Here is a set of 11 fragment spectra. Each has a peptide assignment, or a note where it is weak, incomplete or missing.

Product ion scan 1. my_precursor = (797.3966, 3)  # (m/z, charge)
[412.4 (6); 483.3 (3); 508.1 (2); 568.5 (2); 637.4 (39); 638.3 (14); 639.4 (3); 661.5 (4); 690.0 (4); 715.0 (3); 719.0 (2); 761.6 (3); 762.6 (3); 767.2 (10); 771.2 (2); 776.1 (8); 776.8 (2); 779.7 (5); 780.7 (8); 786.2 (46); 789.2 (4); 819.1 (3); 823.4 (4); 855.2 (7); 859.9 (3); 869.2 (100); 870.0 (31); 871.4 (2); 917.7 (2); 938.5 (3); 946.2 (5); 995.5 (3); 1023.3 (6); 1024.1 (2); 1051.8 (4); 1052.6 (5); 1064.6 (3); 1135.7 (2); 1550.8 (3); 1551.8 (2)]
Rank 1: [TMT6plex]-YLQGM[Oxidation]LEAGEGGDWPGPGGPR as its M+1 isotope [0.50]
Peak annotations:
mz,ion
412.4,y8²⁺
483.3,y5
637.4,y7
638.3,y7 iso1
767.2,y16-H2O²⁺
776.1,y16²⁺
823.4,y8
938.5,y9
995.5,y10
1052.6,y11

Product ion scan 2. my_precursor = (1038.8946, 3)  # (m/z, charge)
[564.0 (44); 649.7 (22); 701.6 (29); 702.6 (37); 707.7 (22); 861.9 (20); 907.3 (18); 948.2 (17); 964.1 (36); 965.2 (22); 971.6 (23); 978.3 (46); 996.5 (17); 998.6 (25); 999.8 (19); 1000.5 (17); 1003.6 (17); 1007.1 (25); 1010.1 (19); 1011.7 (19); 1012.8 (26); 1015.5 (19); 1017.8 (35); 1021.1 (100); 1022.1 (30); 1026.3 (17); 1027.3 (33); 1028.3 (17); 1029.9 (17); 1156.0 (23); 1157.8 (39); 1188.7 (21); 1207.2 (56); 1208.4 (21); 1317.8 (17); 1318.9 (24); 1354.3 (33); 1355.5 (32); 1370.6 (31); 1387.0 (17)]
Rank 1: [TMT6plex]-K[TMT6plex]NPGVGN[Deamidated]GDDEAAELMQQVNVLK[TMT6plex] [0.75]; [TMT6plex]-K[TMT6plex]N[Deamidated]PGVGNGDDEAAELMQQVNVLK[TMT6plex] [0.20]
Peak annotations under the best match:
mz,ion
564.0,b7²⁺
701.6,b2
702.6,y4
707.7,b10²⁺
964.1,b15²⁺
1011.7,b6
1029.9,b16²⁺
1157.8,b18²⁺
1188.7,y8
1207.2,b19²⁺
1370.6,b22²⁺

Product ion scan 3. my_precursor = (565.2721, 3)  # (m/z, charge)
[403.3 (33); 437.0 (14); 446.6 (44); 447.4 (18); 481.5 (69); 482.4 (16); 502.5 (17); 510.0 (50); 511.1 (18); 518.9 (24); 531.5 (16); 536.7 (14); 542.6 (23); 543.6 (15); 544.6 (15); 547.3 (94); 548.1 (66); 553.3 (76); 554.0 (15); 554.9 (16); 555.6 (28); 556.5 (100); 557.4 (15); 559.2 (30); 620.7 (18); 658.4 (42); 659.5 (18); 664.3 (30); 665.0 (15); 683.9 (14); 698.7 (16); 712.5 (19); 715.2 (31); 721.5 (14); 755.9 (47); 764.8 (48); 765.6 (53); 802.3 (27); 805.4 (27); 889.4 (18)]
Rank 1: [TMT6plex]-GSLGGGFSSGGFSGGSF [0.90]
Peak annotations:
mz,ion
446.6,b8²⁺
481.5,b9-H2O²⁺
518.9,b10²⁺
547.3,b11²⁺
559.2,prec-H2O³⁺
658.4,b6 or y7
664.3,b13²⁺
683.9,b14-H2O²⁺
712.5,b15-H2O²⁺
715.2,y8
721.5,b15²⁺
755.9,b16-H2O²⁺
764.8,b16²⁺
802.3,y9
805.4,b7
889.4,y10

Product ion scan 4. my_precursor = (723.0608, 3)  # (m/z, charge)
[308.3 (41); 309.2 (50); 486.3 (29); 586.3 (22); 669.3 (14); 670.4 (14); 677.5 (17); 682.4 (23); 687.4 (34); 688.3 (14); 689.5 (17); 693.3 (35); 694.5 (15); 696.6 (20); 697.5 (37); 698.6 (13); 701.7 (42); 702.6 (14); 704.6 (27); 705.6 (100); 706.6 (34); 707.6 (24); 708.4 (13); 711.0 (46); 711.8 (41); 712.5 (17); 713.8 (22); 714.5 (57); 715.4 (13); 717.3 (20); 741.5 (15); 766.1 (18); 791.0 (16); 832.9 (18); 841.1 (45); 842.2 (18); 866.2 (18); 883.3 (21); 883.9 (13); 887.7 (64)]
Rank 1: no confident match

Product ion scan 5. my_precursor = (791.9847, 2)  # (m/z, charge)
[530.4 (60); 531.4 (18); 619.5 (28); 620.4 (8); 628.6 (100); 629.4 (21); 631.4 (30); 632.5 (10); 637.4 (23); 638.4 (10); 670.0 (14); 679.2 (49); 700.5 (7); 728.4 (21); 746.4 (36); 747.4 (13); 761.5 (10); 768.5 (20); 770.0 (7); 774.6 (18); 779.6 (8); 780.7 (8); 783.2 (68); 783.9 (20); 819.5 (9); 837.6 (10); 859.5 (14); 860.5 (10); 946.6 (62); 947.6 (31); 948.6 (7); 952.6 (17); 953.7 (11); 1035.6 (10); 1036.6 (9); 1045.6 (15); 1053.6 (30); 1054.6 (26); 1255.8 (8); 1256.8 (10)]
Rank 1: ILTPLVSLDTPGK[TMT6plex] [0.99]
Peak annotations:
mz,ion
530.4,y3
531.4,y3 iso1
619.5,b6-H2O or y10-H2O²⁺
628.6,y10²⁺
631.4,y4
632.5,y4 iso1
637.4,b6
638.4,b6 iso1
679.2,y11²⁺
728.4,y5-H2O
746.4,y5
747.4,y5 iso1
783.2,prec-H2O²⁺
819.5,b8-H2O
837.6,b8
859.5,y6
946.6,y7
947.6,y7 iso1
952.6,b9
953.7,b9 iso1
1035.6,b10-H2O
1045.6,y8
1053.6,b10
1255.8,y10

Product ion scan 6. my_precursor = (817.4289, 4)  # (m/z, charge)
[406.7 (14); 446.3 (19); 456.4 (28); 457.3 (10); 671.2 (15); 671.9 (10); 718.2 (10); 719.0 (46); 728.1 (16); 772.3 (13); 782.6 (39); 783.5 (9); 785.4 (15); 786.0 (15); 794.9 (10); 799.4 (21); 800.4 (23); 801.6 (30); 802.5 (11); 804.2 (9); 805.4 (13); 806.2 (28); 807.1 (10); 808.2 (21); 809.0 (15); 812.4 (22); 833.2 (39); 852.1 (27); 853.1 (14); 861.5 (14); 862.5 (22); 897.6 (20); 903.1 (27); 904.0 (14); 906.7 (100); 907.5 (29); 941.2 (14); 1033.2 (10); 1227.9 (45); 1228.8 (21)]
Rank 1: [TMT6plex]-LLPPGDTSEDSLFTPRPGEGSAPGVLPSSR as its M+1 isotope [0.60]
Peak annotations:
mz,ion
406.7,y8²⁺
446.3,y4
456.4,b2
457.3,b2 iso1
782.6,y16²⁺
801.6,b13²⁺
812.4,y8
833.2,y17²⁺
906.7,y18²⁺
1227.9,b22²⁺

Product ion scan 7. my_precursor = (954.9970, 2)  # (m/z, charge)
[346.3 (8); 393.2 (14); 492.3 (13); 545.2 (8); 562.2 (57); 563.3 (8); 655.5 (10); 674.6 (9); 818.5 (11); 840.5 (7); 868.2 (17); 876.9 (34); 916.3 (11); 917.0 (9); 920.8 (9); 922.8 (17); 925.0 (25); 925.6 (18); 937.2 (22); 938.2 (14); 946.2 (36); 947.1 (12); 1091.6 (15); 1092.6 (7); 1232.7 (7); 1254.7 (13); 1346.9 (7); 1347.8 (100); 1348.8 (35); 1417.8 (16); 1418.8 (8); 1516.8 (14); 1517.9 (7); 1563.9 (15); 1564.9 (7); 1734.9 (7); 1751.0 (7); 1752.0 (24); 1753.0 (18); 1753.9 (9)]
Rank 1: [TMT6plex]-YVYYGK[TMT6plex]N[Deamidated]SEGNR [0.99]
Peak annotations:
mz,ion
346.3,y3
393.2,b1
492.3,b2
545.2,y5-NH3
562.2,y5
563.3,y5 iso1
655.5,b3
674.6,b7²⁺
818.5,b4
868.2,b11²⁺
946.2,prec-H2O²⁺
1091.6,y8
1092.6,y8 iso1
1232.7,b6
1254.7,y9
1347.8,b7
1348.8,b7 iso1
1417.8,y10
1418.8,y10 iso1
1516.8,y11
1517.9,y11 iso1
1563.9,b9
1564.9,b9 iso1
1734.9,b11

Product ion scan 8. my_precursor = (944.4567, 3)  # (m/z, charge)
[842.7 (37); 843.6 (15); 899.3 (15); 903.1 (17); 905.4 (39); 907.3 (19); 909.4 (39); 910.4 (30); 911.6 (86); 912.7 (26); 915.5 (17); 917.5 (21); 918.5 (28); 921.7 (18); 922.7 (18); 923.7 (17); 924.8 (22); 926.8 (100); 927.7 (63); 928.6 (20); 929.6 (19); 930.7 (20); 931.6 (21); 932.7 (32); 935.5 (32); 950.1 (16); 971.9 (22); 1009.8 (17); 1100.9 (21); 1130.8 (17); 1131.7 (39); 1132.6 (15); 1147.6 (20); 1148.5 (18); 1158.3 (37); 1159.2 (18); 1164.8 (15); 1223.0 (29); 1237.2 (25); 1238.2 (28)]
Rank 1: [TMT6plex]-QPDK[TMT6plex]EFSFMDEEEEDEIRV as its M+1 isotope [0.98]
Peak annotations:
mz,ion
842.7,b10²⁺
905.4,b18³⁺
907.3,b11²⁺
1100.9,b14²⁺
1147.6,y9
1148.5,y9 iso1
1158.3,b15²⁺
1237.2,y18²⁺

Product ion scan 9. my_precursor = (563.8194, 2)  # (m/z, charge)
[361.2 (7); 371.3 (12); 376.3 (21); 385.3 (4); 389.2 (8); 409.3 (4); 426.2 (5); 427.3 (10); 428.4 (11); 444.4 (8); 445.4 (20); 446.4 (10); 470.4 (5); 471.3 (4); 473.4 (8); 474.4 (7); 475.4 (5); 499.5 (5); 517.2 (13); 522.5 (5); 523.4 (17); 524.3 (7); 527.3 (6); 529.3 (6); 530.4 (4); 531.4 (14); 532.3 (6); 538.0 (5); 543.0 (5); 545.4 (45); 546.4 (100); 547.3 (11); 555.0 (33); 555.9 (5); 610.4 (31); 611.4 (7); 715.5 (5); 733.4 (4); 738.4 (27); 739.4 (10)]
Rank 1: STSIQSFK[TMT6plex] [0.99]
Peak annotations:
mz,ion
371.3,b4-H2O
376.3,y1
389.2,b4
517.2,b5
523.4,y2
524.3,y2 iso1
555.0,prec-H2O²⁺
610.4,y3
611.4,y3 iso1
733.4,b7-H2O
738.4,y4
739.4,y4 iso1

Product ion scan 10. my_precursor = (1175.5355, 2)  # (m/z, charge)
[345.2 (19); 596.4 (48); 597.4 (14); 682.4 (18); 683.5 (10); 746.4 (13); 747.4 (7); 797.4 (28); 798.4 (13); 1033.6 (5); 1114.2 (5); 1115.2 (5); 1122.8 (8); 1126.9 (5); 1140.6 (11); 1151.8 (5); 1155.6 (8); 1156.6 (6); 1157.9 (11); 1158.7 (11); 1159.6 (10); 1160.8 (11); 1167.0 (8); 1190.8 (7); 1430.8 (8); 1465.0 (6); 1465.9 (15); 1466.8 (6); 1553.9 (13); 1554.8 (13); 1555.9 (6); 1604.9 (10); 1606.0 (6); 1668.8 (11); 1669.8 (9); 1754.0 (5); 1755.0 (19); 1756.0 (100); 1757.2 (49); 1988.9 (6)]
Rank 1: [TMT6plex]-N[Deamidated]GVGTSSSMGSGVSDDVFSSSR [0.90]
Peak annotations:
mz,ion
345.2,b1
682.4,y6
746.4,b6
747.4,b6 iso1
797.4,y7
798.4,y7 iso1
1033.6,b9-H2O
1155.6,y11
1156.6,y11 iso1
1430.8,y14
1553.9,b15
1554.8,b15 iso1
1668.8,b16
1669.8,b16 iso1
1988.9,y21-NH3

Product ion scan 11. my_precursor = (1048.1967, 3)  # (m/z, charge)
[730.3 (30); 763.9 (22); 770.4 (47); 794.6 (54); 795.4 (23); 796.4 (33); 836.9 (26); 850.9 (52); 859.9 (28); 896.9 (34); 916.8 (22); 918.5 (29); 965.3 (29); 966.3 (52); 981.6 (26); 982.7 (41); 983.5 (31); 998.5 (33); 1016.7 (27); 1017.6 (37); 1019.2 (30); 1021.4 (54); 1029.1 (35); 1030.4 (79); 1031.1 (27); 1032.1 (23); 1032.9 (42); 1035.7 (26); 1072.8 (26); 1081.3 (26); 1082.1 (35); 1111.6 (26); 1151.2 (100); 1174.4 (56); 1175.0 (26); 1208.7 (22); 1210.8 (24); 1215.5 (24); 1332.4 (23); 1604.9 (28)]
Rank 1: [TMT6plex]-RVEHNQSYSQAGITETEWTSGSSK[TMT6plex] as its M+2 isotope [0.35]; [TMT6plex]-RVEHN[Deamidated]QSYSQAGITETEWTSGSSK[TMT6plex] as its M+1 isotope [0.20]; [TMT6plex]-RVEHNQSYSQ[Deamidated]AGITETEWTSGSSK[TMT6plex] as its M+1 isotope [0.10]; [TMT6plex]-RVEHNQ[Deamidated]SYSQAGITETEWTSGSSK[TMT6plex] as its M+1 isotope [0.05]
Peak annotations under the best match:
mz,ion
730.3,b10²⁺
850.9,b13²⁺
981.6,y7
1031.1,y17²⁺

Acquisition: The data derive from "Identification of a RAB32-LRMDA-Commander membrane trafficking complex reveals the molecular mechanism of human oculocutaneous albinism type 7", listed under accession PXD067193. Species: Homo sapiens. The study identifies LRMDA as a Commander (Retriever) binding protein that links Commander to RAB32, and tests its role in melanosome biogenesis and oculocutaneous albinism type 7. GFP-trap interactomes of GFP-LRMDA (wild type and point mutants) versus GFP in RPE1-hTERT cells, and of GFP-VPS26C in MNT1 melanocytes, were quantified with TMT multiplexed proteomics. The proteins were cleaved with trypsin. Precursor fragmentation: CID. Fragment masses are of low resolution, good to about 0.5 m/z.